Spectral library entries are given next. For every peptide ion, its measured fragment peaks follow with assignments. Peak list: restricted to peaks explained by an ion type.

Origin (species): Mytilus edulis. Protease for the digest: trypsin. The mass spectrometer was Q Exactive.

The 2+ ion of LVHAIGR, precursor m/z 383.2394
pk 72.081 21 "Imm-V",
pk 86.096 46 "Imm-L/I",
pk 110.071 77 "Imm-H",
pk 112.087 3 "Imm-R-NH3",
pk 158.092 4 "y1-NH3",
pk 175.118 14 "y1",
pk 181.108 7 "internal HA-CO",
pk 185.164 25 "a2",
pk 209.103 19 "internal HA",
pk 209.139 2 "internal VH-CO",
pk 213.158 2 "b2",
pk 215.113 5 "y2-NH3",
pk 232.139 4 "y2",
pk 237.134 7 "internal VH",
pk 277.163 100 "y5++",
pk 322.185 3 "internal HAI",
pk 326.697 10 "y6++",
pk 328.198 2 "y3-NH3",
pk 332.208 3 "b3-H2O",
pk 345.223 21 "y3",
pk 350.217 8 "b3",
pk 416.260 64 "y4",
pk 536.296 2 "y5-NH3",
pk 553.318 41 "y5",
pk 652.387 2 "y6"
Probability: 99%

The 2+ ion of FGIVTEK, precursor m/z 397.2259
pk 72.081 18 "Imm-V",
pk 74.060 4 "Imm-T",
pk 84.045 4 "Imm-E-H2O",
pk 84.081 9 "Imm-K-NH3",
pk 86.097 87 "Imm-L/I",
pk 102.055 4 "Imm-E",
pk 120.081 100 "Imm-F",
pk 129.102 15 "y1-H2O",
pk 130.086 8 "y1-NH3",
pk 143.117 8 "internal GI-CO",
pk 147.112 15 "y1",
pk 171.112 7 "internal GI",
pk 173.128 2 "internal VT-CO",
pk 177.102 6 "a2",
pk 183.113 3 "internal VT-H2O",
pk 185.164 2 "internal IV-CO",
pk 201.123 14 "internal VT",
pk 203.102 3 "internal TE-CO",
pk 205.096 6 "b2",
pk 213.159 2 "internal IV",
pk 231.095 2 "internal TE",
pk 258.144 5 "y2-H2O",
pk 270.180 2 "internal GIV",
pk 276.155 6 "y2",
pk 377.202 12 "y3",
pk 476.270 10 "y4",
pk 589.355 4 "y5",
pk 646.377 12 "y6"
Probability: 99%

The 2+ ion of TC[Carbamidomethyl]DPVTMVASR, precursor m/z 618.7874
pk 88.039 2 "Imm-D",
pk 133.042 3 "Imm-C(cam)",
pk 158.092 2 "y1-NH3",
pk 169.133 10 "internal PV-CO",
pk 175.118 9 "y1",
pk 197.128 6 "internal PV",
pk 201.123 2 "internal VT",
pk 213.086 2 "internal DP",
pk 234.089 8 "a2",
pk 262.085 16 "b2",
pk 262.149 3 "y2",
pk 276.063 10 "internal C[Carbamidomethyl]D",
pk 298.175 4 "internal PVT",
pk 333.187 7 "y3",
pk 359.099 2 "b3-H2O",
pk 377.109 11 "b3",
pk 429.214 2 "internal PVTM",
pk 430.735 3 "y8++",
pk 432.258 8 "y4",
pk 563.297 11 "y5",
pk 664.340 33 "y6",
pk 763.411 12 "y7",
pk 842.444 2 "y8-H2O",
pk 860.461 100 "y8",
pk 975.488 37 "y9"
Probability: 99%

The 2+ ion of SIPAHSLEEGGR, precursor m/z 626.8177
pk 102.055 7 "Imm-E",
pk 110.071 69 "Imm-H",
pk 141.102 15 "internal PA-CO",
pk 169.097 8 "internal PA",
pk 173.128 70 "a2",
pk 175.118 16 "y1",
pk 183.112 7 "b2-H2O",
pk 201.122 17 "b2",
pk 209.102 14 "internal AH",
pk 225.098 7 "internal HS",
pk 289.159 18 "y3",
pk 306.154 21 "internal PAH",
pk 418.201 7 "y4",
pk 433.709 35 "y8-H2O++",
pk 442.713 79 "y8++",
pk 478.230 15 "y9++",
pk 488.254 5 "b5-H2O",
pk 517.753 19 "y10-H2O++",
pk 526.757 81 "y10++",
pk 547.245 15 "y5",
pk 660.327 34 "y6",
pk 747.360 100 "y7",
pk 884.421 39 "y8",
pk 955.460 28 "y9",
pk 1052.504 61 "y10"
Probability: 99%

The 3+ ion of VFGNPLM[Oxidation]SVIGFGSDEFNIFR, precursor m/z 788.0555
pk 175.118 34 "y1",
pk 177.102 9 "internal FG-CO",
pk 205.096 14 "internal FG",
pk 212.102 8 "internal NP",
pk 219.148 25 "a2",
pk 247.143 8 "b2",
pk 262.118 12 "internal FN",
pk 322.186 27 "y2",
pk 358.176 35 "internal PLM[Oxidation]",
pk 418.206 10 "b4",
pk 435.270 23 "y3",
pk 544.281 11 "internal PLM[Oxidation]SV",
pk 549.310 31 "y4",
pk 628.342 11 "b6",
pk 696.377 74 "y5",
pk 775.372 12 "b7",
pk 807.421 12 "y6-H2O",
pk 808.394 8 "y6-NH3",
pk 825.420 67 "y6",
pk 844.396 15 "b8-H2O",
pk 940.453 41 "y7",
pk 961.482 9 "b9",
pk 1027.481 36 "y8",
pk 1057.545 14 "b10-NH3",
pk 1066.480 11 "y9-H2O",
pk 1067.489 14 "y9-H2O M+1",
pk 1084.501 100 "y9",
pk 1231.578 13 "y10",
pk 1232.571 14 "y10 M+1",
pk 1270.572 9 "y11-H2O",
pk 1271.574 12 "y11-NH3",
pk 1288.594 88 "y11",
pk 1401.678 28 "y12"
Probability: 99%